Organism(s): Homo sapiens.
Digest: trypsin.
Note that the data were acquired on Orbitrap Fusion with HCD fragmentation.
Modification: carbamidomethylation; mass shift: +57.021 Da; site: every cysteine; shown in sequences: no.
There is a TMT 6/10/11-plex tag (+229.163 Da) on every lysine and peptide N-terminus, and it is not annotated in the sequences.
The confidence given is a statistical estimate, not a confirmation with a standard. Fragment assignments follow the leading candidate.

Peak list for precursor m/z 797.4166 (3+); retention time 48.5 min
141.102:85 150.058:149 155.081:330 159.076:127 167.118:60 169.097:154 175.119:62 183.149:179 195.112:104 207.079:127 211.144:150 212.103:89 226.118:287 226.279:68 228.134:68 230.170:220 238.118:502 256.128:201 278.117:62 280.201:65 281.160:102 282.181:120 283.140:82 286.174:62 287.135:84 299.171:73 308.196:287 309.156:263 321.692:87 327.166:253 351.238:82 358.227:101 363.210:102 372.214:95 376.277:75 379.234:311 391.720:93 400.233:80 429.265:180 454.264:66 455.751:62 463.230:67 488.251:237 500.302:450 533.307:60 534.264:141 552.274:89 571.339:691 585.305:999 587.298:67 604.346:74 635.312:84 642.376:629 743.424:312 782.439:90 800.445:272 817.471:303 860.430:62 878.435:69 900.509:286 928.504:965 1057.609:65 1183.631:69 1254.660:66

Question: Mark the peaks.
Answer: 141.10 AP-CO internal; 150.06 y1; 155.08 PG internal; 159.08 TG internal; 167.12 PP-CO internal; 169.10 AP internal; 183.15 PL-CO internal; 195.11 PP internal; 207.08 y2; 211.14 PL internal; 226.12 QP internal; 230.17 tag ion; 238.12 PGT-H2O internal; 256.13 PGT internal; 278.12 y3; 282.18 PLA internal; 283.14 GQP internal; 287.14 TGQ internal; 308.20 PPL internal; 327.17 PGTA internal; 358.23 b2; 379.23 APPL internal; 429.27 b3; 488.25 y5; 500.30 b4; 533.31 PGAPPL internal; 571.34 b5; 585.31 y6; 642.38 b6; 743.42 b7; 782.44 b8-H2O; 800.45 b8; 900.51 a9; 928.50 b9; 1183.63 b12; 1254.66 b13

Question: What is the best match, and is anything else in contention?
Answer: GAAAAATGQPGTAPAGTPGAPPLAGM, probability 0.99